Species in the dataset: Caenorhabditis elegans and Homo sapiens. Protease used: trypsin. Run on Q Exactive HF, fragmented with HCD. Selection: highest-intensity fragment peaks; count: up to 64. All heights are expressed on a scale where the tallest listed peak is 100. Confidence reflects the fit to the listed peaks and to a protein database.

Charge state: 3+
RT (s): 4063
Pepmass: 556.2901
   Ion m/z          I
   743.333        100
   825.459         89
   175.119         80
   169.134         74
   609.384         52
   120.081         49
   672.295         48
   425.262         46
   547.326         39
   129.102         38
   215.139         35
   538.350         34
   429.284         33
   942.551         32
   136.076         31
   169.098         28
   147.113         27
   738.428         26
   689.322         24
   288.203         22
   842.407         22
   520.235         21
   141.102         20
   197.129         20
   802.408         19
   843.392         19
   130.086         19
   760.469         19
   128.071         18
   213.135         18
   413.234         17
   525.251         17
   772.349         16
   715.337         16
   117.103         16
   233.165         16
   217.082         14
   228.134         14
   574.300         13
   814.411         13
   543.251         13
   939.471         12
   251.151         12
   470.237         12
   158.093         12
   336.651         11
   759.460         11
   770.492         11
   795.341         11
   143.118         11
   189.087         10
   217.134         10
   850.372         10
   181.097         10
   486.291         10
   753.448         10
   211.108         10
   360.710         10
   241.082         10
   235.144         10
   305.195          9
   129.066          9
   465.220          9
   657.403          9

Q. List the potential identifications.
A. ERQEEAVSEAIHLR
Confidence: confident, 99%

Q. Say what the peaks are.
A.
175.119: y1
288.203: y2
425.262: y3
213.135: y3(2+)
538.350: y4
609.384: y5
305.195: y5(2+)
738.428: y6
825.459: y7
413.234: y7(2+)
543.251: b4
672.295: b5
336.651: b5(2+)
743.333: b6
842.407: b7
465.220: b8(2+)
158.093: y1-NH3
360.710: y6-H2O(2+)
715.337: a6
814.411: a7
189.087: int SE-CO
217.082: int SE
251.151: int IH

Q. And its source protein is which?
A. Lamin-1 (lmn-1, Q21443, Caenorhabditis elegans), residues 290 to 303.

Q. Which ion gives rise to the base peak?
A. m/z: 743.333 | Ion: b6 | Description: the first 6 residues (ERQEEA), charge 1+